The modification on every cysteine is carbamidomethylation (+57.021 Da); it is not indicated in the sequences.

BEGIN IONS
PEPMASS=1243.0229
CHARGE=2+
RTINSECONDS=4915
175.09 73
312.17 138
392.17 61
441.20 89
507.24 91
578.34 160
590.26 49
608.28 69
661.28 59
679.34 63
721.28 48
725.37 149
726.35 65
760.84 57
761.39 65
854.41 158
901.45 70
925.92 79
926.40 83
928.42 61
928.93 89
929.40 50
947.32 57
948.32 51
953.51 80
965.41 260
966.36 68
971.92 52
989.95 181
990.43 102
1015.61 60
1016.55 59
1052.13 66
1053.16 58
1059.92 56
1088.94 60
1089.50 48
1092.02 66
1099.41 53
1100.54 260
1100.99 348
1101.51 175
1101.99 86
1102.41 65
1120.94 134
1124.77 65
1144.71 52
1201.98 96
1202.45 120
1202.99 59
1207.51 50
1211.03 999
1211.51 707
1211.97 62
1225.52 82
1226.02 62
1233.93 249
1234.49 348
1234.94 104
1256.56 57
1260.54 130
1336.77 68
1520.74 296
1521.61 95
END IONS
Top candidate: MIM[+15.9949]DTAGNDPYCFVEFHEHR - 0.95; M[+15.9949]IMDTAGNDPYCFVEFHEHR - 0.05
The peaks do not settle the modification site.
Theoretical neutral mass: 2484.0297 Da | Precursor error: +0.6 ppm | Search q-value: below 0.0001 | Source protein: Cytotoxic granule associated RNA binding protein TIA1 (TIA1, P31483) | Species: Homo sapiens | Residues whose order the peaks leave open: M1-I2, G7-D9, P10-Y11
Peak assignments under the best match: 175.09: y1; 312.17: y2; 392.17: b3; 441.20: y3; 507.24: b4; 578.34: y4; 590.26: b5-H2O; 608.28: b5; 661.28: b6-H2O; 679.34: b6; 725.37: y5; 726.35: y5 M+1; 760.84: y11++; 854.41: y6; 947.32: b9-H2O; 953.51: y7; 965.41: b9; 966.36: b9 M+1; 989.95: y16++; 1100.54: y8; 1120.94: y18++; 1207.51: b11-H2O; 1225.52: b11; 1234.49: p-H2O++; 1260.54: y9; 1520.74: y11; 1521.61: y11 M+1

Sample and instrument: The sample was sourced from Homo sapiens. Proteins were cut into peptides with trypsin. Acquisition details: instrument Orbitrap Fusion Lumos, fragmentation HCD. Fragment m/z values are accurate only to about 0.5.